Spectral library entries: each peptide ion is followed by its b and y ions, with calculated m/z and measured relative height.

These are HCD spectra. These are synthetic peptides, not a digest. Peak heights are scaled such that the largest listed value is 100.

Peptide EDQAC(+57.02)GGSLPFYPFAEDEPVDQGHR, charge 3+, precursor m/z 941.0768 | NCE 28
-----
175.119 / 20 y1
245.077 / 4 b2
369.199 / 15 y3
373.135 / 49 b3
404.707 / 22 y7(2+)
444.173 / 33 b4
497.258 / 55 y4
591.263 / 7 y10(2+)
604.203 / 13 b5
612.285 / 18 y5
626.781 / 13 y11(2+)
711.353 / 5 y6
748.842 / 100 y13(2+)
805.278 / 7 b8
808.406 / 82 y7
830.374 / 37 y14(2+)
918.362 / 15 b9
937.449 / 35 y8
952.434 / 79 y16(2+)
1008.976 / 12 y17(2+)
1052.476 / 32 y9
1052.492 / 32 y18(2+)
1081.003 / 7 y19(2+)
1109.514 / 25 y20(2+)
1162.483 / 7 b11
1181.518 / 35 y10
1189.529 / 14 y21(2+)
1225.047 / 6 y22(2+)
1252.555 / 20 y11
1325.547 / 7 b12
1399.624 / 11 y12
1496.676 / 80 y13
1659.740 / 5 y14
1903.861 / 4 y16
-----

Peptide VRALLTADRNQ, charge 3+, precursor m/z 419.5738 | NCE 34
-----
147.076 / 5 y1
164.111 / 1 b3(2+)
220.653 / 1 b4(2+)
256.177 / 10 b2
261.119 / 5 y2
302.146 / 1 y5(2+)
327.214 / 23 b3
327.719 / 5 b6(2+)
417.220 / 24 y3
440.298 / 100 b4
498.801 / 3 b9(2+)
532.247 / 61 y4
553.382 / 58 b5
555.823 / 5 b10(2+)
603.284 / 70 y5
654.430 / 8 b6
704.332 / 38 y6
817.416 / 1 y7
840.494 / 1 b8
-----

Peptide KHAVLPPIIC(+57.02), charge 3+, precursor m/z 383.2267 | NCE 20
-----
179.048 / 100 y1
275.179 / 4 b5(2+)
292.133 / 21 y2
323.705 / 24 b6(2+)
372.232 / 83 b7(2+)
428.774 / 40 b8(2+)
436.267 / 4 b4
485.316 / 8 b9(2+)
502.269 / 2 y4
549.351 / 13 b5
599.322 / 8 y5
646.404 / 6 b6
743.456 / 2 b7
856.540 / 53 b8
-----

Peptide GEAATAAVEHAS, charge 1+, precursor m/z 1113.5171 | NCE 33
-----
187.071 / 9 b2
258.108 / 32 b3
314.146 / 100 y3
329.146 / 24 b4
430.193 / 17 b5
443.188 / 39 y4
501.230 / 26 b6
542.257 / 30 y5
572.267 / 43 b7
613.294 / 24 y6
671.336 / 23 b8
684.331 / 15 y7
785.379 / 11 y8
800.378 / 15 b9
856.416 / 4 y9
927.453 / 7 y10
937.437 / 54 b10
1008.474 / 35 b11
-----

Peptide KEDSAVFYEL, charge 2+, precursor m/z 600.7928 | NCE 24
-----
132.102 / 35 y1
261.145 / 26 y2
373.172 / 4 b3
389.193 / 10 b7(2+)
424.208 / 17 y3
470.724 / 17 b8(2+)
531.241 / 6 b5
535.245 / 18 b9(2+)
571.276 / 16 y4
630.309 / 64 b6
670.345 / 2 y5
777.378 / 100 b7
940.441 / 93 b8
1069.484 / 83 b9
-----

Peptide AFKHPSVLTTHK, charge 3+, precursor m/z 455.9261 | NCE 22
-----
147.113 / 10 y1
219.113 / 12 b2
242.637 / 2 b4(2+)
243.637 / 1 y4(2+)
284.172 / 4 y2
300.179 / 8 y5(2+)
334.679 / 26 b6(2+)
347.208 / 4 b3
349.713 / 3 y6(2+)
384.214 / 14 b7(2+)
385.219 / 5 y3
440.756 / 14 b8(2+)
441.756 / 100 y8(2+)
484.267 / 26 b4
486.267 / 22 y4
491.279 / 3 b9(2+)
510.285 / 21 y9(2+)
541.803 / 2 b10(2+)
574.333 / 40 y10(2+)
599.351 / 26 y5
610.333 / 12 b11(2+)
647.867 / 14 y11(2+)
668.352 / 2 b6
698.420 / 17 y6
767.420 / 6 b7
785.452 / 5 y7
880.504 / 1 b8
882.504 / 8 y8
1082.599 / 1 b10
-----

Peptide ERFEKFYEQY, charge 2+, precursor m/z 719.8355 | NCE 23
-----
182.081 / 6 y1
286.151 / 9 b2
310.140 / 33 y2
439.182 / 8 y3
562.262 / 17 b4
565.269 / 10 b8(2+)
602.246 / 11 y4
629.299 / 100 b9(2+)
655.314 / 34 y9(2+)
690.357 / 25 b5
749.314 / 9 y5
837.425 / 26 b6
877.409 / 6 y6
1000.489 / 35 b7
1129.531 / 51 b8
1153.520 / 7 y8
-----

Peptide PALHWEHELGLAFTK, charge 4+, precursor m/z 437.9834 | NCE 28
-----
147.113 / 16 y1
169.097 / 6 b2
198.118 / 3 y3(2+)
210.124 / 4 b4(2+)
233.637 / 5 y4(2+)
248.160 / 27 y2
282.181 / 3 b3
290.179 / 5 y5(2+)
291.145 / 2 b7(3+)
334.159 / 17 b8(3+)
371.854 / 9 b9(3+)
375.231 / 1 y7(2+)
390.861 / 15 b10(3+)
395.229 / 37 y3
419.240 / 10 b4
436.214 / 54 b7(2+)
466.266 / 54 y4
489.917 / 5 y12(3+)
500.735 / 79 b8(2+)
508.282 / 2 y9(2+)
527.612 / 3 y13(3+)
551.291 / 11 y14(3+)
557.277 / 9 b9(2+)
572.803 / 2 y10(2+)
579.350 / 11 y5
585.788 / 100 b10(2+)
605.319 / 2 b5
636.372 / 46 y6
642.330 / 15 b11(2+)
665.843 / 6 y11(2+)
677.849 / 9 b12(2+)
734.362 / 8 b6
734.373 / 8 y12(2+)
749.456 / 6 y7
871.421 / 4 b7
878.498 / 1 y8
1000.464 / 2 b8
1170.569 / 2 b10
-----

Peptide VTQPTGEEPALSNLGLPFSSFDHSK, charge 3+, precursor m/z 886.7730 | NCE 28
-----
147.113 / 1 y1
201.123 / 12 b2
234.145 / 4 y2
329.182 / 14 b3
371.204 / 14 y3
426.235 / 2 b4
486.231 / 6 y4
526.246 / 58 y9(2+)
582.788 / 6 y10(2+)
584.304 / 3 b6
611.299 / 5 y11(2+)
633.299 / 3 y5
667.841 / 2 y12(2+)
713.346 / 5 b7
720.331 / 7 y6
724.862 / 1 y13(2+)
768.378 / 3 y14(2+)
807.363 / 13 y7
824.920 / 1 y15(2+)
842.389 / 7 b8
908.965 / 20 y17(2+)
954.432 / 5 y8
973.486 / 5 y18(2+)
1010.479 / 6 b10
1038.008 / 2 y19(2+)
1051.484 / 93 y9
1066.518 / 7 y20(2+)
1117.042 / 5 y21(2+)
1123.563 / 4 b11
1164.568 / 5 y10
1165.569 / 100 y22(2+)
1210.595 / 1 b12
1213.087 / 1 b23(2+)
1221.590 / 31 y11
1324.638 / 3 b13
1334.674 / 3 y12
1448.717 / 3 y13
1494.743 / 2 b15
1535.749 / 5 y14
1607.828 / 1 b16
1648.833 / 1 y15
1816.923 / 2 y17
-----

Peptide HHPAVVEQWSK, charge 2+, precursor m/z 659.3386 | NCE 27
-----
147.113 / 2 y1
234.145 / 3 y2
275.125 / 66 b2
522.280 / 2 y9(2+)
548.283 / 2 y4
590.809 / 18 y10(2+)
898.453 / 3 b8
946.499 / 2 y8
1043.552 / 100 y9
1084.532 / 2 b9
-----

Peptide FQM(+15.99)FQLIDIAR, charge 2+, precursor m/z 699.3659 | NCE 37
-----
175.119 / 44 y1
246.156 / 21 y2
276.134 / 100 b2
359.240 / 100 y3
423.170 / 40 b3
474.267 / 48 y4
570.238 / 2 b4
587.351 / 48 y5
698.297 / 1 b5
700.435 / 70 y6
828.494 / 46 y7
975.562 / 77 y8
1122.598 / 10 y9
-----